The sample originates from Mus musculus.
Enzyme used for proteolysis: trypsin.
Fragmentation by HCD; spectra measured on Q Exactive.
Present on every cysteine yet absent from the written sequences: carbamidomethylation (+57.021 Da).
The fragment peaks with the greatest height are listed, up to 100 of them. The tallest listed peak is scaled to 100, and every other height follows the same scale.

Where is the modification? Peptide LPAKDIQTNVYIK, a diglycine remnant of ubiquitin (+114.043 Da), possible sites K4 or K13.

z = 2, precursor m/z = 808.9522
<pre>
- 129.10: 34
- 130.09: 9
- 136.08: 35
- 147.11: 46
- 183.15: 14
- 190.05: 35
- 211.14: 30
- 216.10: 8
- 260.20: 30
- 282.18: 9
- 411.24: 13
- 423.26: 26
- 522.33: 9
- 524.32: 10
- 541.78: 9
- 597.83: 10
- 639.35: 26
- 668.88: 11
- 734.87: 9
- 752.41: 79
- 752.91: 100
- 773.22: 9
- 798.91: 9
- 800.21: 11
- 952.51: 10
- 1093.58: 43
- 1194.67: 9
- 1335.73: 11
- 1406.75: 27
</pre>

The site is K4, that is, LPAK(+114.04)DIQTNVYIK. y1 at 147.11, y2 at 260.20 and y9 at 1093.58 can be explained by K4 but not by K13.

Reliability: secure
Peak assignments: y1-H2O at 129.10 | y1-NH3 at 130.09 | imm Y at 136.08 | y1 at 147.11 | a2 at 183.15 | b2 at 211.14 | TN internal at 216.10 | y2 at 260.20 | b3 at 282.18 | PAK(+114.04) internal at 411.24 | y3 at 423.26 | y4 at 522.33 | b4 at 524.32 | b10++ at 597.83 | b5 at 639.35 | y12++ at 752.41 | y12++ 13C at 752.91 | y9 at 1093.58 | y10 at 1335.73 | y11 at 1406.75